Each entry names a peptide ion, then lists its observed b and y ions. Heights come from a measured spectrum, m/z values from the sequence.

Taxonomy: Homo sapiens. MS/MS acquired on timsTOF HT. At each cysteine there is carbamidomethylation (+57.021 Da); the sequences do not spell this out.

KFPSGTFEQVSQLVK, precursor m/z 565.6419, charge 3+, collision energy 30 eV
246.181,627 [y2]
259.142,966 [b5^2]
276.171,1000 [b2]
337.216,712 [y6^2]
359.265,492 [y3]
373.223,1059 [b3]
383.200,1203 [b7^2]
401.245,1008 [y7^2]
447.721,754 [b8^2]
460.255,568 [b4]
465.766,864 [y8^2]
487.324,788 [y4]
511.751,2754 [b9^2]
517.277,923 [b5]
539.301,1051 [y9^2]
561.285,1483 [b10^2]
574.356,9999 [y5]
604.801,635 [b11^2]
618.325,3796 [b6]
618.335,2186 [y11^2]
668.830,525 [b12^2]
673.424,7294 [y6]
710.378,602 [y13^2]
725.372,593 [b13^2]
765.393,2398 [b7]
783.912,237 [y14^2]
801.483,4509 [y7]
894.436,2322 [b8]
930.525,1653 [y8]
1022.494,1492 [b9]
1077.594,923 [y9]
1121.563,313 [b10]
1178.642,330 [y10]
1208.595,525 [b11]
1235.663,373 [y11]
1322.695,322 [y12]
1336.653,492 [b12]

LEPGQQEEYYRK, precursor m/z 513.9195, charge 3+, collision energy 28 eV
243.134,7699 [b2]
466.277,6000 [y3]
572.275,5497 [y8^2]
600.786,9999 [y9^2]
649.312,8700 [y10^2]
758.383,4099 [y5]
887.426,4599 [y6]
1015.484,3501 [y7]
1143.543,5600 [y8]
1200.564,3501 [y9]

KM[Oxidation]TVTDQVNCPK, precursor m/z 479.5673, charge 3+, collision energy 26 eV
244.166,7221 [y2]
377.185,6943 [b3]
404.196,6664 [y3]
460.231,9999 [b8^2]
476.254,3750 [b4]
518.239,6664 [y4]
577.301,5000 [b5]
617.308,6249 [y5]
745.366,5136 [y6]
820.387,6664 [b7]

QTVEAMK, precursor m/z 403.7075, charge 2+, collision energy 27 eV
278.153,9999 [y2]
349.190,6376 [y3]
478.233,4492 [y4]
577.301,6523 [y5]
678.349,7968 [y6]

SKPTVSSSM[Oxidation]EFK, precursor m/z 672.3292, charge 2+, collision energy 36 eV
294.181,4355 [y2]
423.224,2741 [y3]
657.291,4194 [y5]
744.323,4033 [y6]
831.355,5805 [y7]
930.424,5405 [y8]
1031.471,2580 [y9]
1050.477,3791 [b10]
1128.524,9999 [y10]

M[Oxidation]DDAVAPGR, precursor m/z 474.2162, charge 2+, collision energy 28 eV
329.193,9999 [y3]
378.097,5297 [b3]
400.230,6298 [y4]
499.299,9198 [y5]
548.202,5000 [b5]
570.336,9198 [y6]
685.363,4199 [y7]
800.390,7299 [y8]

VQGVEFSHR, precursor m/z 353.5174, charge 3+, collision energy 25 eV
200.109,1775 [y3^2]
228.134,1025 [b2]
285.156,2350 [b3]
312.178,1700 [y2]
399.210,3449 [y3]
546.278,5024 [y4]
675.321,9999 [y5]
774.389,1675 [y6]
831.411,975 [y7]

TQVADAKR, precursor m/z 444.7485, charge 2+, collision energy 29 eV
230.114,799 [b2]
374.251,2397 [y3]
489.278,4123 [y4]
560.315,4304 [y5]
659.383,9999 [y6]
787.442,1521 [y7]

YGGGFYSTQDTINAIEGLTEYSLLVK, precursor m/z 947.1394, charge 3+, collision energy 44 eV
246.181,8332 [y2]
472.349,9999 [y4]
482.203,7920 [b5]
722.445,5417 [y6]
851.487,5835 [y7]
1065.619,5417 [y9]
1122.641,7502 [y10]

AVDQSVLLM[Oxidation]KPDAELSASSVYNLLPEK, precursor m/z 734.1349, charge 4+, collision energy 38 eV
276.155,1420 [y2]
286.140,3076 [b3]
300.192,2219 [y5^2]
357.213,1243 [y6^2]
373.208,8105 [y3]
414.198,3047 [b4]
438.745,2071 [y7^2]
486.292,6391 [y4]
501.230,2663 [b5]
551.302,2485 [b10^2]
599.376,2959 [y5]
599.829,2544 [b11^2]
600.299,2159 [b6]
654.346,1745 [y12^2]
657.342,2573 [b12^2]
692.861,2041 [b13^2]
710.888,1036 [y13^2]
713.383,3403 [b7]
713.419,7011 [y6]
757.382,6005 [b14^2]
775.409,1450 [y14^2]
813.924,3342 [b15^2]
826.467,1301 [b8]
857.440,1036 [b16^2]
876.483,9999 [y7]
892.959,1006 [b17^2]
936.475,1509 [b18^2]
973.502,1864 [b9]
975.551,1390 [y8]
1029.525,1006 [b20^2]
1054.533,1509 [y19^2]
1062.583,2900 [y9]
1101.597,2278 [b10]
1111.075,1538 [y20^2]
1149.615,2839 [y10]
1167.617,976 [y21^2]
1168.078,1716 [b22^2]
1220.652,1538 [y11]
1224.620,887 [b23^2]
1307.684,1716 [y12]
1384.714,1006 [b13]
1513.757,1390 [b14]
1620.848,1332 [y15]

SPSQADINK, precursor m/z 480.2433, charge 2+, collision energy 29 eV
261.156,2514 [y2]
272.124,1002 [b3]
374.240,3130 [y3]
400.183,4560 [b4]
471.220,2065 [b5]
489.267,3354 [y4]
560.304,1983 [y5]
586.247,3271 [b6]
688.362,5175 [y6]
699.331,1759 [b7]
775.394,9999 [y7]
813.374,1022 [b8]
872.447,900 [y8]